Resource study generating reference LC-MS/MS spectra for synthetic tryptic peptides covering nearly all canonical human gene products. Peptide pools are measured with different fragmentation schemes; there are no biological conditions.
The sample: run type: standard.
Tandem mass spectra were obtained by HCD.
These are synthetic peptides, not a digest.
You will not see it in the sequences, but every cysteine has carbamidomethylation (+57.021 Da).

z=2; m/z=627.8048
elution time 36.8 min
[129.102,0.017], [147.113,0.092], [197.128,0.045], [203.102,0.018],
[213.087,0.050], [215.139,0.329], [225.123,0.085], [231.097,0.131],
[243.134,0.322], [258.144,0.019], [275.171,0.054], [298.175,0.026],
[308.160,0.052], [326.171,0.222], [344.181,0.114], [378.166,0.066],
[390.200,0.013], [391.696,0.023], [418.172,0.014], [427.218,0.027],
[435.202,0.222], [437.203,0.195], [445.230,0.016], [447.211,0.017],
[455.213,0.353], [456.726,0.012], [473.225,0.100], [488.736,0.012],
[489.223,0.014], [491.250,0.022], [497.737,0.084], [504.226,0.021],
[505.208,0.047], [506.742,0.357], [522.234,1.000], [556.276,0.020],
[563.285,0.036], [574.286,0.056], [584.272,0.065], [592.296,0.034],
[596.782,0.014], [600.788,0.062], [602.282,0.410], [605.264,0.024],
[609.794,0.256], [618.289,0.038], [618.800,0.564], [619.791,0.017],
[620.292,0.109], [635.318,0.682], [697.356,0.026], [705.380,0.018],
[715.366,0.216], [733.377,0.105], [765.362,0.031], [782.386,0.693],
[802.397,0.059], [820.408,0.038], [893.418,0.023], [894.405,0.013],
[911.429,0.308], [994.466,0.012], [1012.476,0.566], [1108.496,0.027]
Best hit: ELTEFLSCQK
P(correct): 99%
Alternative assignments: none
Modified residues: only the fixed ones; Elemental formula: C54H87N13O19S; Monoisotopic mass: 1253.5962 Da; Precursor mass error: -0.9 ppm; Explained intensity: 89%; Bonds covered: 9 of 9; Measured neutral mass: 1253.595 Da
Interpreted peaks: 147.113 = y1, 275.171 = y2, 435.202 = y3, 522.234 = y4, 635.318 = y5, 782.386 = y6, 391.696 = y6^2, 911.429 = y7, 1012.476 = y8, 506.742 = y8^2, 563.285 = y9^2, 243.134 = b2, 344.181 = b3, 473.225 = b4, 620.292 = b5, 733.377 = b6, 820.408 = b7, 1108.496 = b9, 129.102 = y1-18, 258.144 = y2-17, 418.172 = y3-17, 504.226 = y4-18, 505.208 = y4-17, 618.289 = y5-17, 765.362 = y6-17, 893.418 = y7-18, 894.405 = y7-17, 447.211 = y7-18^2, 994.466 = y8-18, 497.737 = y8-18^2, 225.123 = b2-18, 326.171 = b3-18, 455.213 = b4-18, 602.282 = b5-18, 715.366 = b6-18, 802.397 = b7-18, 215.139 = a2, 445.230 = a4, 592.296 = a5, 705.380 = a6, 618.800 = p-18^2, 203.102 = int(TE-28), 213.087 = int(TE-18), 231.097 = int(TE), 378.166 = int(TEF), 390.200 = int(EFL), 491.250 = int(LTEF)